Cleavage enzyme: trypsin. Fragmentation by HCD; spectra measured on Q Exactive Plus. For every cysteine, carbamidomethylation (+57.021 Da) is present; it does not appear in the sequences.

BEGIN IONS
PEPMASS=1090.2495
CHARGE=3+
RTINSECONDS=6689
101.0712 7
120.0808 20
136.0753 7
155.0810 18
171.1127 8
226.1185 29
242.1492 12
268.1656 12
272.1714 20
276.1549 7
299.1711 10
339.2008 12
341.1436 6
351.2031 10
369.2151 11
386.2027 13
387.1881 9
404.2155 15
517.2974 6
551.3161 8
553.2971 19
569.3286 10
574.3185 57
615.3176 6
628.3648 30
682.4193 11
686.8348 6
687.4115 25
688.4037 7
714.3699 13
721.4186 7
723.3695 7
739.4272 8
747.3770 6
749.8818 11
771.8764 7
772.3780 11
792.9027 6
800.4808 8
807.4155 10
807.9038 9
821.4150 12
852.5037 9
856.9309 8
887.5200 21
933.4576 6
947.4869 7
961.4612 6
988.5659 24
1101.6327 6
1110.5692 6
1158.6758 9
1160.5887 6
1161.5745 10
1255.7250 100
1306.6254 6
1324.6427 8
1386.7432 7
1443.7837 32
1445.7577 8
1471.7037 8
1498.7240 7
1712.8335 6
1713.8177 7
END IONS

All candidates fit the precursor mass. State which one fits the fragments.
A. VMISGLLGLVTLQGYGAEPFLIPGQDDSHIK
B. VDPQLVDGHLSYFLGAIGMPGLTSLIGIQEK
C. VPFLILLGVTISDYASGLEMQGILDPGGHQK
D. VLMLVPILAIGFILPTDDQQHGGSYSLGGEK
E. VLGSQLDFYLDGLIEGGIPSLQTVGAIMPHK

Select B (VDPQLVDGHLSYFLGAIGMPGLTSLIGIQEK).

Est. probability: 0.99
What each peak is: 101.0712 immonium Q; 120.0808 immonium F; 136.0753 immonium Y; 155.0810 internal PG; 171.1127 internal LG; 226.1185 internal PQ; 242.1492 internal QL; 268.1656 internal PGL; 276.1549 y2; 299.1711 internal GIQ; 339.2008 internal PQL; 341.1436 internal DPQ; 369.2151 internal PGLT; 386.2027 y3-H2O; 387.1881 y3-NH3; 404.2155 y3; 517.2974 y4; 553.2971 b5; 569.3286 internal PGLTSL; 574.3185 y5; 628.3648 y12²⁺; 687.4115 y6; 792.9027 b14²⁺; 800.4808 y7; 821.4150 b15²⁺; 856.9309 b16²⁺; 887.5200 y8; 933.4576 b18-NH3²⁺; 961.4612 b9; 988.5659 y9; 1101.6327 y10; 1158.6758 y11; 1161.5745 b11; 1255.7250 y12; 1306.6254 b12-H2O; 1324.6427 b12; 1386.7432 y13; 1443.7837 y14; 1471.7037 b13; 1712.8335 b16